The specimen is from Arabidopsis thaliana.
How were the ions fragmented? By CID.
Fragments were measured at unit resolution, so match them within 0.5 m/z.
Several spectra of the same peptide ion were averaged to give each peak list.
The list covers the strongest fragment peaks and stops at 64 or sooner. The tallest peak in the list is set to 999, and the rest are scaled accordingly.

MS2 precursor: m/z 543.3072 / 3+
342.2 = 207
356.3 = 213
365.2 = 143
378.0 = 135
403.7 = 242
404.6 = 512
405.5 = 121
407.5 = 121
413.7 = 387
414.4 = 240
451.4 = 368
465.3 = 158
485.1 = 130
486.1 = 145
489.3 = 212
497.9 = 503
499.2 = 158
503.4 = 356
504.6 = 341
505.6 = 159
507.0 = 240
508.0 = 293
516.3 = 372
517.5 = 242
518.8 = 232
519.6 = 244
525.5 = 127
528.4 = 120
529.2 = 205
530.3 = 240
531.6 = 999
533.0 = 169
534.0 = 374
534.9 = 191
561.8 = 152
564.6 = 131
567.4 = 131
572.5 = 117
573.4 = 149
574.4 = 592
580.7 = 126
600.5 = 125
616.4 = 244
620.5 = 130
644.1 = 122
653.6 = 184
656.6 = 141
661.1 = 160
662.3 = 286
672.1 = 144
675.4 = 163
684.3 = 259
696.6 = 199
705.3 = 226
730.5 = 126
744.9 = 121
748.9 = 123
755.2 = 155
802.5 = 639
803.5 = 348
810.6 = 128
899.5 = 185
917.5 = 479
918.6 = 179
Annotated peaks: 503.4 -> y4, 616.4 -> y5, 802.5 -> y7, 917.5 -> y8, 574.4 -> b3, 356.3 -> b4(2+), 413.7 -> b5(2+), 507.0 -> b7(2+), 620.5 -> b9(2+), 497.9 -> b7-H2O(2+), 803.5 -> y7+i, 918.6 -> y8+i
Call: (+304.21)-VLGHN(+0.98)GEINTLR - firm
Mods: an iTRAQ 8-plex tag on the N-terminus and deamidation on N5
Elemental formula: C63[13C]7H118N21[15N]O22
Cleavages seen: 6 of 11
Source protein: Glutamate synthase 1 [NADH], chloroplastic (GLT1, Q9LV03)
Organism: Arabidopsis thaliana
Residues the ladder does not order: V1-G3, G6-E7, T10-R12